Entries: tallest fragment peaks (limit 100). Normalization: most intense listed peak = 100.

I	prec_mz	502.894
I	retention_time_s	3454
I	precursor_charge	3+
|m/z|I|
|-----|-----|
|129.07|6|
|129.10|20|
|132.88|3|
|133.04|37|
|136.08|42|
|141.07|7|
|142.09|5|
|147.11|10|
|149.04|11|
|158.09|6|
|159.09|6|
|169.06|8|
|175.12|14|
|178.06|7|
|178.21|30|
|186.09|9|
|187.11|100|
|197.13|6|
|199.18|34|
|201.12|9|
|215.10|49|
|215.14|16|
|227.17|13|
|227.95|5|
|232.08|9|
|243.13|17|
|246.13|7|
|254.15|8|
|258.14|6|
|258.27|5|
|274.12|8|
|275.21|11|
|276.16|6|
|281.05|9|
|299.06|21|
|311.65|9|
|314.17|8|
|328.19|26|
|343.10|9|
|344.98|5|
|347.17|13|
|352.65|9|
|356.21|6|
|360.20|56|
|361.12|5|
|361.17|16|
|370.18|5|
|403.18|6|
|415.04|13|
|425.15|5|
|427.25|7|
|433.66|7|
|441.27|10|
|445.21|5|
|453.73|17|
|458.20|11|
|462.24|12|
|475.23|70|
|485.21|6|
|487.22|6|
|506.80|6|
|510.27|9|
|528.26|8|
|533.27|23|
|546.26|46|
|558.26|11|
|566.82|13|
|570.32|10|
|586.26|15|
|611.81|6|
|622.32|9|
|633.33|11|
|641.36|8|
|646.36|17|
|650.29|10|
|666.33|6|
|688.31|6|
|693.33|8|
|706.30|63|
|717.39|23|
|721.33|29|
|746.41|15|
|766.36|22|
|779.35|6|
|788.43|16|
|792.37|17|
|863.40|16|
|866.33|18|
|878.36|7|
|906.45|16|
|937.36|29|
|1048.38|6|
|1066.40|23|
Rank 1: DVLLEAC[Carbamidomethyl]C[Carbamidomethyl]ADGQR
Conf.: 99%
PTMs: carbamidomethylation on C7 and carbamidomethylation on C8
Theoretical neutral mass: 1505.6603 Da
Intensity explained: 43%
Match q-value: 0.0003
From protein: Fibulin-1 (FBLN1, F6PLV7)
Residues: 30-42
Specificity: one end was not made by the enzyme
Order taken from the database: D1-V2, G11-Q12
Annotated peaks:
187.11 a2
475.23 y4
706.30 y6
360.20 y3
215.10 b2
546.26 y5
133.04 Imm-C(cam)
937.36 y8
328.19 b3
1066.40 y9
866.33 y7
175.12 y1
458.20 y4-NH3
570.32 b5
441.27 b4
641.36 b6
314.17 int(LEA)
528.26 y5-H2O
433.66 y7^2
427.25 int(LLEA)
158.09 y1-NH3
425.15 y7-NH3^2
361.12 int(EAC[Carbamidomethyl])

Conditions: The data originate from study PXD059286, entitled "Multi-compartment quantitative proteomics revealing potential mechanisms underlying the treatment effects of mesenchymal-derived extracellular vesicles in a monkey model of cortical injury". Material from Macaca mulatta was analysed. Sample details: material: depleted plasma; health: cortical injury of primary motor cortex; time: 14 days after injury (before second infusion). Cleaved with trypsin. Fragmentation: HCD; instrument: Orbitrap Fusion Lumos.